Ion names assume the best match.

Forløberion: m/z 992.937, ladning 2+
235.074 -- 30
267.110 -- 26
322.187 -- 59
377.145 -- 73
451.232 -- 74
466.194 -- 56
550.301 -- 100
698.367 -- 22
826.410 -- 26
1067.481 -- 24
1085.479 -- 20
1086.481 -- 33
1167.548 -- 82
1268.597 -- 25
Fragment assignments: y5 (466.19); b3 +AIH (322.19); b4 +E (451.23); b5 +V (550.30); b7 +FE (826.41); b10 +DGS (1085.48); b10-H2O (1067.48); internal SM[+15.9949] (235.07); internal HE (267.11); internal FGGD (377.15)
Top candidate: AIHEVFEDGSVTSM[+15.9949]FGGDA - 90%
Chemical formula: C85H125N21O32S; Calculated monoisotopic mass: 1983.8520 Da; Share of listed intensity explained: 75%; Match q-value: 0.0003; Neutral mass: 1983.859 Da; Order not fixed by the main ion series: A1-H3, F6-E7, D8-S10, V11-M14, F15-A19

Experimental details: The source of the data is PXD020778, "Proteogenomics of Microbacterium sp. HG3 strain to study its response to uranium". Origin (species): Microbacterium sp. Experimental condition: strain: HG3. Cleaved with trypsin. The peptides were measured on Q Exactive HF.